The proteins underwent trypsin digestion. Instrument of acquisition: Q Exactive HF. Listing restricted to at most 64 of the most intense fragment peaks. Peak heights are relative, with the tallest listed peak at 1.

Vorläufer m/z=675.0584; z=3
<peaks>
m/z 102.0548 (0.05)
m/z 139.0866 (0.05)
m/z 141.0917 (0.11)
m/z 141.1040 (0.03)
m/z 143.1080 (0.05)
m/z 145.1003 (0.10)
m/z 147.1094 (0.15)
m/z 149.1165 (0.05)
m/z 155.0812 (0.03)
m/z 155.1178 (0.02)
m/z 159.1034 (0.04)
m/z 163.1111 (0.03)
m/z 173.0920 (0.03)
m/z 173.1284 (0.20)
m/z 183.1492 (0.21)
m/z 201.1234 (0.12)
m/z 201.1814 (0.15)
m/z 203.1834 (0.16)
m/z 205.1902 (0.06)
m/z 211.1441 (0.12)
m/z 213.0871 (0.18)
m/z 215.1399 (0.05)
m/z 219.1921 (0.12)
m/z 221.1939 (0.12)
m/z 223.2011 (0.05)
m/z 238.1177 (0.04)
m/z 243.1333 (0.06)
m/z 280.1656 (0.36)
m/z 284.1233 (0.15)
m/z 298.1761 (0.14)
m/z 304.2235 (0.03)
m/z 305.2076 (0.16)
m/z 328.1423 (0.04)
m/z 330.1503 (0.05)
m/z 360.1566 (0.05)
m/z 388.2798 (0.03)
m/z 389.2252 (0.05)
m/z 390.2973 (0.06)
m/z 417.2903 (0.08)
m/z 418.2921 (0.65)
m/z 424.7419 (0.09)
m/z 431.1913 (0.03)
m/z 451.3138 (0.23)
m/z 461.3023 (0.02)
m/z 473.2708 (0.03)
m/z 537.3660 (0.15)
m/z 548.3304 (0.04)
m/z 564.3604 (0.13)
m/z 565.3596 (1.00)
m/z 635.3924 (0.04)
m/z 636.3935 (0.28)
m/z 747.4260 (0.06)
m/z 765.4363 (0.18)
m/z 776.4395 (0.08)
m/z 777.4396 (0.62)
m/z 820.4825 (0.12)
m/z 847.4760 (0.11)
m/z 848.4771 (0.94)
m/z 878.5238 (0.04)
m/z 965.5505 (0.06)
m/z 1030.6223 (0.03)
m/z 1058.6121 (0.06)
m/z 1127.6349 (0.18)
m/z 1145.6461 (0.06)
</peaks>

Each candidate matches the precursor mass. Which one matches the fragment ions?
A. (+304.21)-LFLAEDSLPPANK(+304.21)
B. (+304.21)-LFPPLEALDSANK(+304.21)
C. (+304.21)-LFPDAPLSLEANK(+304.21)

Answer: C
The b and y ion matches total 7 for A, 4 for B and 11 for C.

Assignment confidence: 99%
Ion assignments:
451.3138: y1
636.3935: y3
765.4363: y4
878.5238: y5
965.5505: y6
418.2921: b1
565.3596: b2
777.4396: b4
848.4771: b5
1058.6121: b7
1145.6461: b8
548.3304: y2-NH3
747.4260: y4-H2O
1127.6349: b8-H2O
390.2973: a1
537.3660: a2
820.4825: a5
1030.6223: a7
173.1284: internal-LS-CO
183.1492: internal-PL-CO
201.1234: internal-LS
211.1441: internal-PL
213.0871: internal-PD
243.1333: internal-LE
280.1656: internal-PLS-H2O
284.1233: internal-PDA
298.1761: internal-PLS
431.1913: internal-FPDA
102.0548: E immonium